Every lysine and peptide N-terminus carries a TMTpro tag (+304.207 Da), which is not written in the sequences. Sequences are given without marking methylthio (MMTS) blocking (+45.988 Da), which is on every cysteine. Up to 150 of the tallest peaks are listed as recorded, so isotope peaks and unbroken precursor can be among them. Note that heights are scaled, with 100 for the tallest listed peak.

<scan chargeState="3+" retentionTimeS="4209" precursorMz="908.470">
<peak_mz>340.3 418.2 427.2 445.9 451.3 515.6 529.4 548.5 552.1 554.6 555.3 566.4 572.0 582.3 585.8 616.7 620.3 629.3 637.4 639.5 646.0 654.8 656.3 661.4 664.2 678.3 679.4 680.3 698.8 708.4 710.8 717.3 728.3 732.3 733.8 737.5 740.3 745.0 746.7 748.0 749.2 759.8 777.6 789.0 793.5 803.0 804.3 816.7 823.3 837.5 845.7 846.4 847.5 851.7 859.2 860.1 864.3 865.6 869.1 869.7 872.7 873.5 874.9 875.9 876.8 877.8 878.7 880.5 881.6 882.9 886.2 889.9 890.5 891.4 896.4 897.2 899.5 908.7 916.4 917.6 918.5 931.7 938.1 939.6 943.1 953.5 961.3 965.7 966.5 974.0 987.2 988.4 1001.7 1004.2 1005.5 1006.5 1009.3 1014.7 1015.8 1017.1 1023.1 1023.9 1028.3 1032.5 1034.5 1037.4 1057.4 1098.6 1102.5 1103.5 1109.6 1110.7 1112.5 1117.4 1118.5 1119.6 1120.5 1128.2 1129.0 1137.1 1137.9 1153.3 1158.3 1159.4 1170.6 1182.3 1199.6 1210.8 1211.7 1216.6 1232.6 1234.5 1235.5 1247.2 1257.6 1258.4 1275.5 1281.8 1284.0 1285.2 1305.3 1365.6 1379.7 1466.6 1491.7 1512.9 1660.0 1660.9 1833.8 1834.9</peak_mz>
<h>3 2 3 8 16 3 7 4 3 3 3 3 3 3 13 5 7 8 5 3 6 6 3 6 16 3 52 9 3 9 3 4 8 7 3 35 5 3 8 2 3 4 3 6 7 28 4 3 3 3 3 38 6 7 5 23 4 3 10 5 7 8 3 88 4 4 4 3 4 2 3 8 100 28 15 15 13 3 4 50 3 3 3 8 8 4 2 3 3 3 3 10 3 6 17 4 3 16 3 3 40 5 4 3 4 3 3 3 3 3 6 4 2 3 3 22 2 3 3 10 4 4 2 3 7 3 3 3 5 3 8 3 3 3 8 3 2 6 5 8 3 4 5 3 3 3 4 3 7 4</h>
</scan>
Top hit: SHSTEPNLSSFLNDPNPMK - 0.99
Modified residues: only the fixed ones | Elemental formula: C106[13C]14H189N27[15N]4O38S | Calculated monoisotopic mass: 2722.3882 Da | Bonds covered: 13 of 18 | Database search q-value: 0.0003 | Protein: LIM and calponin homology domains-containing protein 1 (LIMCH1, Q9UPQ0) | Residues: 469-487 | Neutral mass: 2722.388 Da | Residues the ladder does not order: S1-T4, P6-L8
Annotation: y1 451.3; y2 582.3; y3 679.4; y4 793.5; y5 890.5; y6 1005.5; y7 1119.6; y8 1232.6; y9 1379.7; y14++ 939.6; b4 717.3; b5 846.4; b8 1170.6; b8++ 585.8; b9 1257.6; b9++ 629.3; b11 1491.7; b11++ 746.7; b12++ 803.0; b13++ 860.1; b14 1833.8; b14++ 917.6; b16++ 1023.1; b18++ 1137.1; y3-H2O 661.4; y6-NH3 988.4; b11-H2O++ 737.5; y3 iso1 680.3; b5 iso1 847.5; y5 iso1 891.4; y6 iso1 1006.5; y7 iso1 1120.5; b14 iso1 1834.9

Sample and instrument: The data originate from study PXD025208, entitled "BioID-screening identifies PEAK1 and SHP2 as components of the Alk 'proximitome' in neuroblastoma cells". The sample derives from Homo sapiens. Experimental condition: strain: neuroblastoma cell line expressing inducible ALK-BirA*; material: cells; extract: streptavidin pull-down of biotinylated proteins. Protease: trypsin. The mass spectrometer used was Orbitrap Fusion Lumos, with CID as the fragmentation method. Expect fragment mass errors of up to 0.5 m/z.